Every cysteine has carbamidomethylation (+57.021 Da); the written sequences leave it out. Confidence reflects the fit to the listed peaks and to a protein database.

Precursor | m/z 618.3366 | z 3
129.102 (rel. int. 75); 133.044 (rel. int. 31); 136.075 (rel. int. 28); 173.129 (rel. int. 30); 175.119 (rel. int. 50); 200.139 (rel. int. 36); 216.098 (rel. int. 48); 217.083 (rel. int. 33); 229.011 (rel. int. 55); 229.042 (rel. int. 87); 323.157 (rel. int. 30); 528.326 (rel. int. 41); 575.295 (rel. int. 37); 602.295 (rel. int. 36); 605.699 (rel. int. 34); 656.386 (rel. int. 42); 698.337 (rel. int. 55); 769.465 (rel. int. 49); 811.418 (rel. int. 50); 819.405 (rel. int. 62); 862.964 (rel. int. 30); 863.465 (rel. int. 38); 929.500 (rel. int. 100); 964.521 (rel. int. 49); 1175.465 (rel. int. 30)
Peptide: KPEDEVLICIQQRPK, probability 99%
Calculated mass: 1851.9877 Da
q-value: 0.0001
Source protein: Calpain-5 (CAPN5, O15484)
Residues the ladder does not order: P2-V6, Q12-K15
Fragment assignments:
  129.102 y1-H2O
  133.044 imm(C(cam))
  528.326 y4
  656.386 y5
  698.337 b6
  769.465 y6
  811.418 b7
  862.964 y14++
  863.465 y14++ 13C
  929.500 y7

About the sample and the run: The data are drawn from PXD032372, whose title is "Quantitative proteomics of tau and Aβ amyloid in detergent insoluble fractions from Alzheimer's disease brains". Species sampled: Homo sapiens. The proteins had been digested by trypsin. MS2 spectra: HCD, acquired on Orbitrap Eclipse.